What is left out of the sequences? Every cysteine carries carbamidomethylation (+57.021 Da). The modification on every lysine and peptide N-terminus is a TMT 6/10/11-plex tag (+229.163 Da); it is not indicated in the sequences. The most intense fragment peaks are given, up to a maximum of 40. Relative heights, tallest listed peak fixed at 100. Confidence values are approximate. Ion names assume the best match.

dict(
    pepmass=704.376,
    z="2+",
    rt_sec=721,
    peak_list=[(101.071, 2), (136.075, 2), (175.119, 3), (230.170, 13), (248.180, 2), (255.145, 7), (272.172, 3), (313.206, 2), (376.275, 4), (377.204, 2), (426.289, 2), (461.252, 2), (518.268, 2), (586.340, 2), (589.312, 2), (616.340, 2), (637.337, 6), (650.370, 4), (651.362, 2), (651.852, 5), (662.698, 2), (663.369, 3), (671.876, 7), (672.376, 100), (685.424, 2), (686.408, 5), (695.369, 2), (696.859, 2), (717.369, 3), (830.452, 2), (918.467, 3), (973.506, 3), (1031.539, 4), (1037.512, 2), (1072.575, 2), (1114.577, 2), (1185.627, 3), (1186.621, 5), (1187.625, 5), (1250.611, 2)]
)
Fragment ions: {"175.119": "y1", "230.170": "whole tag", "255.145": "y2-NH3", "272.172": "y2", "377.204": "b1", "426.289": "b2-CH4SO", "616.340": "y6", "672.376": "parent-CH4SO++", "695.369": "parent-H2O++", "918.467": "y10", "1031.539": "y11", "1037.512": "b9", "1072.575": "b10-CH4SO"}
Matches:
  M[Oxidation]LGSGTSTGVPR - 90%
PTMs: oxidation on M1
Chemical formula: C55[13C]4H103N16[15N]O20S
Explained intensity: 64%
Bonds covered: 6 of 11
Neutral mass: 1406.737 Da

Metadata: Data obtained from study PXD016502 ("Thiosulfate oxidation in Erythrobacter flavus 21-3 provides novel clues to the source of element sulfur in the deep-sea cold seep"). This sample is of Qipengyuania flava origin. Conditions of this sample: strain: 21-3; genome: CP032228; material: cells; genotype: wild type; medium: 2216E marine broth in artificial seawater. Protein digestion was performed with trypsin. Instrument and fragmentation method: Q Exactive Plus, HCD.